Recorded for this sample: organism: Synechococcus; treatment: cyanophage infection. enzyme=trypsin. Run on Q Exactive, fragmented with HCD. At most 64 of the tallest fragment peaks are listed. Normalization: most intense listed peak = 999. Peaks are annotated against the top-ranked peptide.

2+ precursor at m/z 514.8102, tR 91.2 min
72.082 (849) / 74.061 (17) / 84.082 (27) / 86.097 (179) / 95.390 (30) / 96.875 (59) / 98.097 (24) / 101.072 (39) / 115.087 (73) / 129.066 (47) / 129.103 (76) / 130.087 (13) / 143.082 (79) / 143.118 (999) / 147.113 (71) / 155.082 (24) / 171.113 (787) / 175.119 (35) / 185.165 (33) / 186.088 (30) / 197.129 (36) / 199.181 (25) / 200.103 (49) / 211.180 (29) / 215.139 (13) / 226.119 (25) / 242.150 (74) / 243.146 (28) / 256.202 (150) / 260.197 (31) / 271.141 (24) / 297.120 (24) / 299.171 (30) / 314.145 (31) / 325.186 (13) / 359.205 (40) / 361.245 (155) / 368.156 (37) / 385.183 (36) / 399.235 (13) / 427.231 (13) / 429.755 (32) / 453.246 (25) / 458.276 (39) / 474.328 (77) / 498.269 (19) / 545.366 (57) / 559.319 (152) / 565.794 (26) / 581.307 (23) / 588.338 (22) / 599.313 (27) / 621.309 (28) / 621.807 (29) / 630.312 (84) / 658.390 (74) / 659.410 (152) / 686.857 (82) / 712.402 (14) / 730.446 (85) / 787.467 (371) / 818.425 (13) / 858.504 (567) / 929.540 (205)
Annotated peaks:
a2	143.12
Imm-V	72.08
b2	171.11
y9	858.50
y8	787.47
y10	929.54
Imm-L/I	86.10
y3	361.25
y6	659.41
y7	730.45
int(AA)	143.08
y4	474.33
y1-H2O	129.10
b3	242.15
int(AA-CO)	115.09
y1	147.11
y5	545.37
int(AAG)	200.10
int(AG)	129.07
int(AG-CO)	101.07
int(IT-H2O)	197.13
y9++	429.76
int(AGAN)	314.15
y2	260.20
int(AN)	186.09
b4	299.17
Imm-K-NH3	84.08
int(AAGA)	271.14
Imm-T	74.06
y1-NH3	130.09
int(IT)	215.14
Sequences that fit:
1. VAAGANAITLK - very high, 99%
PTMs: none; Formula: C45H81N13O14; Mass error: +3.2 ppm; Intensity explained: 80%; Cleavages seen: 10 of 10; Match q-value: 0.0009; Measured neutral mass: 1027.606 Da; Residues the ladder does not order: none